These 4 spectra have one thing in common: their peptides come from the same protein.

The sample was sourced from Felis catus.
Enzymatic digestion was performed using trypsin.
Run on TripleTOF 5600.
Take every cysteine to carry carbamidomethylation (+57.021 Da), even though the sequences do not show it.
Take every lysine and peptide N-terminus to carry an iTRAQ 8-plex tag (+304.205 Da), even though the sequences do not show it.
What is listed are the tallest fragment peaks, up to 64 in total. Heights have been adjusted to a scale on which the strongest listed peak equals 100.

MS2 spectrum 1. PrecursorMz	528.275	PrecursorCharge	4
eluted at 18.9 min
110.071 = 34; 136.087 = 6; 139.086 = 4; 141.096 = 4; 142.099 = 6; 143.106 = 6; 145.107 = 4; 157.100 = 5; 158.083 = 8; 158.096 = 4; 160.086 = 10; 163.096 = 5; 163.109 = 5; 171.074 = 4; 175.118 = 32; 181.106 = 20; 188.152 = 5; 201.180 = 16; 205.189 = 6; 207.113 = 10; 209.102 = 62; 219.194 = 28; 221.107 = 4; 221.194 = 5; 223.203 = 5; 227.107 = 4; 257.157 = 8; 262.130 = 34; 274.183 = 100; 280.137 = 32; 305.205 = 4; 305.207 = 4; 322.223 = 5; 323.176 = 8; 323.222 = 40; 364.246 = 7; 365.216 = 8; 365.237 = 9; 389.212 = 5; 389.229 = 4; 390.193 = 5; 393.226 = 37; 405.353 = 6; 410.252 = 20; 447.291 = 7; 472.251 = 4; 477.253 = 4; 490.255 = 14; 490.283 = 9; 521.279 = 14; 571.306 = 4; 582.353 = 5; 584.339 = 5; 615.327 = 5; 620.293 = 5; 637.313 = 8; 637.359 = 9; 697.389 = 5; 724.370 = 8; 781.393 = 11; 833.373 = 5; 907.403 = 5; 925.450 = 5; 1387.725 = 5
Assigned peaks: y1+ (175.118), y2+ (274.183), y3+ (389.212), y4+ (490.255), y5+ (637.313), y6+ (724.370), y7+ (781.393), y9+ (925.450), b2++ (257.157), b3+ (584.339), y4-H2O+ (472.251), y5-NH3+ (620.293), y9-H2O+ (907.403), Imm-H (110.071)
First choice: HAALQTTSAGSGSFTDVR
ID confidence: confident, 99%

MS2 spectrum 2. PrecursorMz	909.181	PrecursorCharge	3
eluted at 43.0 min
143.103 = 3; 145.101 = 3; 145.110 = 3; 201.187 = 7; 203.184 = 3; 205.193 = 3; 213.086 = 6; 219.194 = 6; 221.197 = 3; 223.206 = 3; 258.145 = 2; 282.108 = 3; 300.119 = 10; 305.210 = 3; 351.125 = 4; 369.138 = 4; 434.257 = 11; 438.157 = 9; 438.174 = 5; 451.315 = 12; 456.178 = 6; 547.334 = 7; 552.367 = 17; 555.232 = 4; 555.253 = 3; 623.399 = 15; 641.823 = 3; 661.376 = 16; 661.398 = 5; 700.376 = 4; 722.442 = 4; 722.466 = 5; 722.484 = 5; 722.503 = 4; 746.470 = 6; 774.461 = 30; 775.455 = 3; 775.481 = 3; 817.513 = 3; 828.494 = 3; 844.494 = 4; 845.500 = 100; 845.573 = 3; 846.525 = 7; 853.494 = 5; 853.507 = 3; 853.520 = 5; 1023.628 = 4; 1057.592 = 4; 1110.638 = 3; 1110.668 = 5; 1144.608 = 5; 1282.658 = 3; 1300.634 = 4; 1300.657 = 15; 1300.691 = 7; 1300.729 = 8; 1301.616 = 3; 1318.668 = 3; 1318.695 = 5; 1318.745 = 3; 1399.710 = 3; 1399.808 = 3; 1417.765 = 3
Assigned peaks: y1+ (451.315), y2+ (552.367), y3+ (623.399), y4+ (722.466), y5+ (853.507), y7+ (1023.628), y8+ (1110.638), b1+ (434.257), b2+ (547.334), b3+ (661.376), b4+ (774.461), b5+ (845.500), b7+ (1057.592), b8+ (1144.608), b10+ (1318.668), b11+ (1417.765), b10-H2O+ (1300.657), b11-H2O+ (1399.710), a4+ (746.470), internal PD (213.086), internal SGL (258.145), internal PDS-H2O (282.108), internal PDS (300.119), whole tag (305.210)
First choice: EINLAPDSSSVVVSGLMVATK
ID confidence: confident, 99%

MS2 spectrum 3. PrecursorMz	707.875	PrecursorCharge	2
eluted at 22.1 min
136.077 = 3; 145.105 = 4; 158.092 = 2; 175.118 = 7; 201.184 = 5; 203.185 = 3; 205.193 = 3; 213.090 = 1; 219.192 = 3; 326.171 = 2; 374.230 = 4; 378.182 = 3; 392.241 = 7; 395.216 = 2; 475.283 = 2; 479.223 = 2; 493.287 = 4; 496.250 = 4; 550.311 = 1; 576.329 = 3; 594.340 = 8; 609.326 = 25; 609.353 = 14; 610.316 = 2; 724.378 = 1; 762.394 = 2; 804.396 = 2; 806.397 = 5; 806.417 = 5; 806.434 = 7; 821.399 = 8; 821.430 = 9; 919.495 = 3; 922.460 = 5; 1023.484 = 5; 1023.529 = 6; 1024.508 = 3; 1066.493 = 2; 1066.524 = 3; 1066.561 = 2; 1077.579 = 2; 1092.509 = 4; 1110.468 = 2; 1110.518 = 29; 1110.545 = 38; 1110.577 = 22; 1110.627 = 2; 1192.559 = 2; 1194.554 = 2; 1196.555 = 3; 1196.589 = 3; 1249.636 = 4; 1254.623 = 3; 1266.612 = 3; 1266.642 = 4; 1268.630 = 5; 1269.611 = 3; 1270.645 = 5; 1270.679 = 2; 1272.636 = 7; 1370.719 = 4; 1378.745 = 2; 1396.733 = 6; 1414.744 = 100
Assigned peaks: y1+ (175.118), y4+ (496.250), y5+ (609.326), y7+ (821.430), y8+ (922.460), y9+ (1023.529), b1+ (392.241), b2+ (493.287), b3+ (594.340), b5+ (806.417), b6+ (919.495), b8+ (1077.579), y1-NH3+ (158.092), y3-NH3+ (378.182), y4-NH3+ (479.223), y7-NH3+ (804.396), b2-H2O+ (475.283), b3-H2O+ (576.329), parent+ (1414.744), internal PDI (326.171), Imm-Y (136.077)
First choice: STTPDITGYR
ID confidence: confident, 99%

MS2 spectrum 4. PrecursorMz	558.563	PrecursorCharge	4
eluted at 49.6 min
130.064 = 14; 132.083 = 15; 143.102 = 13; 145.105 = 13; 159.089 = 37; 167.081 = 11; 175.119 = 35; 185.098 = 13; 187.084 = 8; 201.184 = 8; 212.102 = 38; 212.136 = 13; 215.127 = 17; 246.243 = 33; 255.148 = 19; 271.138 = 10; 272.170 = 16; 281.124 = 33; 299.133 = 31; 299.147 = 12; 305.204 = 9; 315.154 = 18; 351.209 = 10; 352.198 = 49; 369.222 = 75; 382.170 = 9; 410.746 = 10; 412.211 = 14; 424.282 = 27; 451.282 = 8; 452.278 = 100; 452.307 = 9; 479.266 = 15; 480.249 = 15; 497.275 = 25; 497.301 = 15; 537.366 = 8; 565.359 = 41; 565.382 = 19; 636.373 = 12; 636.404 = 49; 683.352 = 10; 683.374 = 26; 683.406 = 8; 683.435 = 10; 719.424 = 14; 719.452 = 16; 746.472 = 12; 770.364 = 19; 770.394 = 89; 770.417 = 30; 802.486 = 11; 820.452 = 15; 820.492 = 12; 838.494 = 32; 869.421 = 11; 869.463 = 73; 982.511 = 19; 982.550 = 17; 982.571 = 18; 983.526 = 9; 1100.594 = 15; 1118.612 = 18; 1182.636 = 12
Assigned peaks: y1+ (175.119), y2+ (272.170), y3+ (369.222), y4+ (497.275), y5+ (683.352), y6+ (770.394), y7+ (869.463), y8+ (982.550), b1+ (452.278), b2+ (565.359), b3+ (636.404), b5+ (838.494), y2-NH3+ (255.148), y3-NH3+ (352.198), y4-H2O+ (479.266), y4-NH3+ (480.249), b4-H2O+ (719.452), b5-H2O+ (820.492), b8-H2O+ (1118.612), a1+ (424.282), a2+ (537.366), internal PN (212.102), internal PNS-H2O (281.124), internal PNS (299.133), Imm-W (159.089)
First choice: FLATTPNSLLVSWQPPR
ID confidence: confident, 99%

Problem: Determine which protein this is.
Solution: Fibronectin (FN1, A0ABI7ZUC0).